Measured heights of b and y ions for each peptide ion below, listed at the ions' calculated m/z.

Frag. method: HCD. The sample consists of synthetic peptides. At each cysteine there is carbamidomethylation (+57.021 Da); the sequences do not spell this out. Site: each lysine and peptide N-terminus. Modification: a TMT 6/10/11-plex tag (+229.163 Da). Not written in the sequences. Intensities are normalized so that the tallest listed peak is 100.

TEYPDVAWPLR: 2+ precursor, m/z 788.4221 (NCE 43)
175.119   91 "y1"
288.203   7 "y2"
331.218   41 "b1"
385.256   43 "y3"
460.260   100 "b2"
571.335   12 "y4"
623.324   53 "b3"
642.372   10 "y5"
720.377   2 "b4"
741.441   65 "y6"
835.404   79 "b5"
856.468   3 "y7"
934.472   16 "b6"
953.520   12 "y8"
1005.509   15 "b7"
1116.584   7 "y9"
1191.588   1 "b8"
1245.626   3 "y10"

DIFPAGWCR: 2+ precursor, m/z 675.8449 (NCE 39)
175.119   37 "y1"
335.150   7 "y2"
345.197   100 "b1"
373.674   1 "y6(2+)"
458.281   53 "b2"
521.229   3 "y3"
578.250   6 "y4"
605.350   60 "b3"
649.287   5 "y5"
702.402   5 "b4"
746.340   34 "y6"
773.440   12 "b5"
830.461   24 "b6"
893.409   16 "y7"
1006.493   27 "y8"
1016.540   4 "b7"
1176.571   3 "b8"

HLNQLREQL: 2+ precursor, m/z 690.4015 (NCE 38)
132.102   3 "y1"
260.160   3 "y2"
361.711   55 "b4(2+)"
367.229   100 "b1"
389.203   3 "y3"
418.253   6 "b5(2+)"
480.313   37 "b2"
496.304   37 "b6(2+)"
545.304   15 "y4"
560.825   22 "b7(2+)"
594.356   30 "b3"
624.854   30 "b8(2+)"
658.388   15 "y5"
722.415   36 "b4"
786.447   13 "y6"
835.499   21 "b5"
900.490   55 "y7"
1013.574   72 "y8"
1120.642   1 "b7"

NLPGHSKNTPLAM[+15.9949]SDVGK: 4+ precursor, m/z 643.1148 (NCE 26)
376.276   10 "y1"
433.297   100 "y2"
441.234   10 "y6(2+)"
469.942   15 "b9(3+)"
532.366   40 "y3"
539.987   20 "b11(3+)"
563.666   40 "b12(3+)"
581.821   10 "y9(2+)"
612.678   65 "b13(3+)"
641.689   30 "b14(3+)"
647.393   25 "y4"
680.031   100 "b15(3+)"
704.409   30 "b9(2+)"
713.054   60 "b16(3+)"
732.061   5 "b17(3+)"
734.425   30 "y5"
809.477   10 "b11(2+)"
844.996   25 "b12(2+)"
881.460   5 "y6"
918.514   5 "b13(2+)"
952.497   5 "y7"

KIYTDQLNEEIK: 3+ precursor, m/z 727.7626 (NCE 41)
294.218   9 "b1(2+)"
350.760   9 "b2(2+)"
376.276   36 "y1"
432.291   11 "b3(2+)"
482.815   5 "b4(2+)"
489.360   22 "y2"
540.329   100 "b5(2+)"
587.428   11 "b1"
604.358   34 "b6(2+)"
618.402   13 "y3"
660.900   8 "b7(2+)"
700.512   5 "b2"
717.922   6 "b8(2+)"
747.445   11 "y4"
782.443   4 "b9(2+)"
846.964   3 "b10(2+)"
861.488   12 "y5"
863.576   3 "b3"
964.623   1 "b4"
974.572   4 "y6"
1079.650   13 "b5"
1102.631   3 "y7"
1207.709   3 "b6"

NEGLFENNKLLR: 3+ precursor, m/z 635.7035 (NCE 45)
175.119   100 "y1"
288.203   14 "y2"
344.213   44 "b1"
379.776   2 "y4(2+)"
401.287   13 "y3"
436.798   3 "y5(2+)"
473.256   44 "b2"
493.819   8 "y6(2+)"
530.277   99 "b3"
631.875   4 "y8(2+)"
643.361   87 "b4"
688.417   2 "y9(2+)"
716.927   6 "y10(2+)"
752.912   7 "b9(2+)"
758.545   3 "y4"
781.449   3 "y11(2+)"
790.430   28 "b5"
809.454   2 "b10(2+)"
865.996   5 "b11(2+)"
872.588   3 "y5"
919.472   17 "b6"
986.631   8 "y6"
1033.515   9 "b7"
1115.673   9 "y7"
1147.558   11 "b8"
1262.742   11 "y8"
1375.826   2 "y9"
1432.847   4 "y10"
1561.890   2 "y11"

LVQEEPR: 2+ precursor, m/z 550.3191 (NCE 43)
175.119   34 "y1"
272.172   100 "y2"
343.254   30 "b1"
401.214   5 "y3"
442.323   22 "b2"
530.257   1 "y4"
570.381   17 "b3"
658.315   2 "y5"
699.424   16 "b4"
757.384   5 "y6"
828.466   6 "b5"

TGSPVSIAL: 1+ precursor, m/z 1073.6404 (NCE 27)
331.218   13 "b1"
388.239   7 "b2"
475.271   51 "b3"
599.376   14 "y6"
671.393   55 "b5"
686.408   1 "y7"
743.430   2 "y8"
758.425   54 "b6"
871.509   100 "b7"
942.546   78 "b8"